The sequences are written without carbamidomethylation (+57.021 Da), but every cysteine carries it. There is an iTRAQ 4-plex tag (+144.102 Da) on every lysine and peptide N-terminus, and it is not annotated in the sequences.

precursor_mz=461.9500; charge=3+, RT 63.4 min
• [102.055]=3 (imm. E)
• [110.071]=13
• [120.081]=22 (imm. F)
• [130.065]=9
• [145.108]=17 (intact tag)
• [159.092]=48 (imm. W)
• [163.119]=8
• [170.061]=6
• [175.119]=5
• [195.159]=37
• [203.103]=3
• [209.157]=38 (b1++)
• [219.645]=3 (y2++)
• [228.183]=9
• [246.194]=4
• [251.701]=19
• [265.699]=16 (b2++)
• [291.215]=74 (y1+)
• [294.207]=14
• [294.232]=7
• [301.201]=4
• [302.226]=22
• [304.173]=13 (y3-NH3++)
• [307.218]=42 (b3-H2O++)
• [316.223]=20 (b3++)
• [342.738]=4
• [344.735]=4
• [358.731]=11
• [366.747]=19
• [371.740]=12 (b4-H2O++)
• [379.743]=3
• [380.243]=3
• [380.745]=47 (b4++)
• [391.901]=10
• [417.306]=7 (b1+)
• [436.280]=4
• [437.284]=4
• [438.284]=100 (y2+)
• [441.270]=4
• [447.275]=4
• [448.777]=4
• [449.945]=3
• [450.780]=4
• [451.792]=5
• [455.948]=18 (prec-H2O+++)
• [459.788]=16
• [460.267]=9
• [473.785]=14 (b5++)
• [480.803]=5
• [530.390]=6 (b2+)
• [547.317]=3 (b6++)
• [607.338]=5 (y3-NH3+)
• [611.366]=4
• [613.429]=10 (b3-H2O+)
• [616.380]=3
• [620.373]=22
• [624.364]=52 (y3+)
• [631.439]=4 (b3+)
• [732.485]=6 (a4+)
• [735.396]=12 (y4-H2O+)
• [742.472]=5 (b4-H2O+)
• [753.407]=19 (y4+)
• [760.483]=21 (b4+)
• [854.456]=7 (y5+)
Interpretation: KLTEWFK, confident, 99%
PTMs: only the fixed ones; Molecular formula: C59[13C]9H106N13[15N]3O14; Monoisotopic mass: 1382.8287 Da; Mass error: -0.4 ppm; Explained intensity: 68%; Observed mass: 1382.828 Da; Residues whose order the peaks leave open: none

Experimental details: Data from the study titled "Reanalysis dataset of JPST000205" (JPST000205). The sample was prepared from Homo sapiens. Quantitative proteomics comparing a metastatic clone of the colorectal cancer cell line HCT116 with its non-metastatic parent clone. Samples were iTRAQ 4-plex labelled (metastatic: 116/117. Sample conditions: strain: HCT116; material: cells; health: colorectal cancer; itraq mix: metastatic clone (116, 117) vs non-metastatic parent clone (114, 115). The proteins had been digested by trypsin. Data acquired on LTQ Orbitrap Velos.